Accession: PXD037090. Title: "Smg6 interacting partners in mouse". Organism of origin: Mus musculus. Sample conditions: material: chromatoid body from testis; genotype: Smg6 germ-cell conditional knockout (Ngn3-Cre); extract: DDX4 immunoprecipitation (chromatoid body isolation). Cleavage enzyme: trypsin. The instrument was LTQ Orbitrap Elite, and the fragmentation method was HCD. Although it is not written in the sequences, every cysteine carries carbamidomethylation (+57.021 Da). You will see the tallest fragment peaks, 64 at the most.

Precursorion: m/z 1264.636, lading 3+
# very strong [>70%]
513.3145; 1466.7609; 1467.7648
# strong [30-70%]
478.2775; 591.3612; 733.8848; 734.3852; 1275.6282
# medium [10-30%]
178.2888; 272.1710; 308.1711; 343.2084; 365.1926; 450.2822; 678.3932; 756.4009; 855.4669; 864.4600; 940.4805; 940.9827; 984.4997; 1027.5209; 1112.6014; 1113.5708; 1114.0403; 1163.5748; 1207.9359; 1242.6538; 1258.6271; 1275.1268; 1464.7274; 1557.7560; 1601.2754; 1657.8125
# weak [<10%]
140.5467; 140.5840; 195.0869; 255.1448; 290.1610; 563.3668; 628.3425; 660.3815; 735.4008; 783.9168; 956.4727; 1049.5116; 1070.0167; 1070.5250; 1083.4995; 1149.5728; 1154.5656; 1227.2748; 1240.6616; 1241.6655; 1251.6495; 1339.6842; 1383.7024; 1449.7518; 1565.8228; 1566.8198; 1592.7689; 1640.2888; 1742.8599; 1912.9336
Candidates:
  LGHGLLSGEYSKPALESGDGEQ[Deamidated]VPEQKEVQDGIAPR, probability 80%
  something unlisted, probability 20%
Peak labels:
y13+i: 1467.76
y13: 1466.76
y5: 513.31
y13²⁺+i: 734.39
b5: 478.28
y13²⁺: 733.88
y24²⁺: 1275.63
b6: 591.36
b3: 308.17
b22²⁺: 1114.04
b23²⁺: 1163.57
y17²⁺: 940.98
b4: 365.19
b12: 1242.65
y30²⁺: 1601.28
y2: 272.17
y9: 984.50
b9: 864.46
y29²⁺: 1557.76
parent-H2O³⁺: 1258.63
y31²⁺: 1657.81
b7: 678.39
y8: 855.47
b10: 1027.52
y7: 756.40
y3: 343.21
y34³⁺: 1207.94
y10: 1112.60
a5: 450.28
y27²⁺: 1464.73
y33²⁺: 1742.86
y20²⁺: 1070.53
b31²⁺: 1640.29
b8: 735.40
y11+i: 1241.67
y14+i: 1566.82
y11: 1240.66
b13: 1339.68
a6: 563.37
internal GH: 195.09
y6: 628.34
b3-H2O: 290.16
b21²⁺: 1049.51
b7-H2O: 660.38
y13-NH3: 1449.75
y14: 1565.82
b19²⁺: 956.47
y2-NH3: 255.14
y30-NH3²⁺: 1592.77
b23-H2O²⁺: 1154.57